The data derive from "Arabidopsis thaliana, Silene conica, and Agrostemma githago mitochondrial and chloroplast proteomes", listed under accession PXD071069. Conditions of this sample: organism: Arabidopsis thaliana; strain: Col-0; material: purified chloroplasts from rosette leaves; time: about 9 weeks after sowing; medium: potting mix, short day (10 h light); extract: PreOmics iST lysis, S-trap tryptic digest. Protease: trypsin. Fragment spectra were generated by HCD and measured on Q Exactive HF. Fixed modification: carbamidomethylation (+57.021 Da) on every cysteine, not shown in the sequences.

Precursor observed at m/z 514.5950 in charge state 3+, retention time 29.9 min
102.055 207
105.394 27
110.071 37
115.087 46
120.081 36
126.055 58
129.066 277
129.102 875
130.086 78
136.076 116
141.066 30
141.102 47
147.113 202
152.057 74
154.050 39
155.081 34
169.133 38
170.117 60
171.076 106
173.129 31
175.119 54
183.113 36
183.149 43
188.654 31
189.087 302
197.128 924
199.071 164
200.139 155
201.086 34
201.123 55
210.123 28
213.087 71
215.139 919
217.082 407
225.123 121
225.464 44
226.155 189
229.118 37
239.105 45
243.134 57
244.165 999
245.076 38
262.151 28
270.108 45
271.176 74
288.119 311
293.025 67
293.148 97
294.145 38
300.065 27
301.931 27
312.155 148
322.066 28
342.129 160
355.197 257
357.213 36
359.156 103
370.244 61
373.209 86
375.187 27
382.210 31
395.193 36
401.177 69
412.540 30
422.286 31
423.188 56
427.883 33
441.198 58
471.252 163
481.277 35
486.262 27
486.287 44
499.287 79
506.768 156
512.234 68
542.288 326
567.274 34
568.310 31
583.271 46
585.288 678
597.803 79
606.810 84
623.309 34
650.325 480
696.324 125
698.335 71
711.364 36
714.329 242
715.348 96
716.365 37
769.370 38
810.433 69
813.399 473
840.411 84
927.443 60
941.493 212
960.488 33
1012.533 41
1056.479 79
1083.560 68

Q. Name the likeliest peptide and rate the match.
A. EISEAAKVEPDEPK
ID confidence: 0.99

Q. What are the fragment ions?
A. 244.165: y2, 215.139: a2, 129.102: y1-H2O, 585.288: y5, 650.325: y12 2+, 813.399: y7, 217.082: internal SE, 542.288: y10 2+, 288.119: internal SEA, 189.087: internal SE-CO, 355.197: y3-H2O, 714.329: y6, 941.493: y8, 102.055: a1, 147.113: y1, 226.155: y2-H2O, 199.071: internal SE-H2O, 471.252: y8 2+, 342.129: internal EPD, 506.768: y9 2+, 200.139: internal AK, 312.155: b3-H2O, 696.324: y6-H2O, 225.123: b2-H2O, 359.156: internal SEAA, 293.148: y5 2+, 373.209: y3, 606.810: y11 2+, 597.803: y11-H2O 2+, 130.086: y1-NH3, 271.176: internal AAK, 213.087: internal PD, 698.335: b13 2+, 810.433: b8-H2O, 512.234: b5-H2O, 1083.560: y10, 370.244: internal AAKV, 441.198: b4-H2O, 243.134: b2, 201.123: internal IS, 583.271: b6-H2O, 270.108: internal SEA-H2O, 1012.533: y9, 245.076: internal DE, 229.118: internal VE, 711.364: b7-H2O, 357.213: internal KVE, 183.113: internal IS-H2O, 567.274: y5-H2O, 201.086: internal EA, 173.129: internal IS-CO

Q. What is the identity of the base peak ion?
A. The signal at m/z 244.165 is annotated y2: the last 2 residues (PK), charge 1+.